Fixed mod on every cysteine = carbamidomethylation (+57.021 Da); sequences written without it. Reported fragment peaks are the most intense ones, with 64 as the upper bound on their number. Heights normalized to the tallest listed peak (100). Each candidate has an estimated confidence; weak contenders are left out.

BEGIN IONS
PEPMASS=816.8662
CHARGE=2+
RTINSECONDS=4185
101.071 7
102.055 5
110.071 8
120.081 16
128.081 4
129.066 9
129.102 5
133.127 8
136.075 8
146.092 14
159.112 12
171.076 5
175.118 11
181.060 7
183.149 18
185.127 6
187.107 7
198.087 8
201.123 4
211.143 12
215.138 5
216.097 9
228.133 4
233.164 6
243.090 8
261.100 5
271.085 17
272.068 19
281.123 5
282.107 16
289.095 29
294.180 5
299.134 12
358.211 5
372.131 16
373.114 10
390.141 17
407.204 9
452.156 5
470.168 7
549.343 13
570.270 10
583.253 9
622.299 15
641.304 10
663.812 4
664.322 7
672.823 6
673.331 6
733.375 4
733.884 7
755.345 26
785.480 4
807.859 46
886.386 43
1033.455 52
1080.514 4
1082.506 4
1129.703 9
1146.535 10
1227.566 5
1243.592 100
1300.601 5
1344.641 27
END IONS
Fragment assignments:
y1 +R	175.12
y3 +TM	407.20
y4 +Y	570.27
y5 +A	641.30
y6 +N	755.35
y7 +M	886.39
y8 +F	1033.46
y9 +L	1146.54
y10 +P	1243.59
y10 2+	622.30
y11 +T	1344.64
y11 2+	672.82
b2 +QC	289.10
b3 +T	390.14
y11-H2O 2+	663.81
b2-H2O	271.09
b2-NH3	272.07
b3-H2O	372.13
b3-NH3	373.11
b4-NH3	470.17
b5-NH3	583.25
a1	101.07
a2	261.10
prec-H2O 2+	807.86
internal-PL-CO	183.15
internal-PL	211.14
internal-PLF	358.21
imm. F	120.08
imm. Y	136.08
y11 2+ 13C	673.33
Proposed sequence: QCTPLFMNAYTMR
Match probability: 99%
Calculated mass: 1631.7258 Da
Matched intensity: 71%
Bond coverage: 10 of 12
Protein's organism: Homo sapiens
Precursor neutral mass: 1631.718 Da
Residues the ladder does not order: Q1-C2, T11-M12

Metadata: The specimen is from Homo sapiens. Conditions of this sample: extract: whole proteome; method: triplex SILAC (light/medium/heavy), basic reversed-phase fractionation, Q Exactive; silac mix: light lenalidomide 1 uM, medium lenalidomide 10 uM, heavy DMSO; fraction: 18. MS/MS fragmentation: HCD.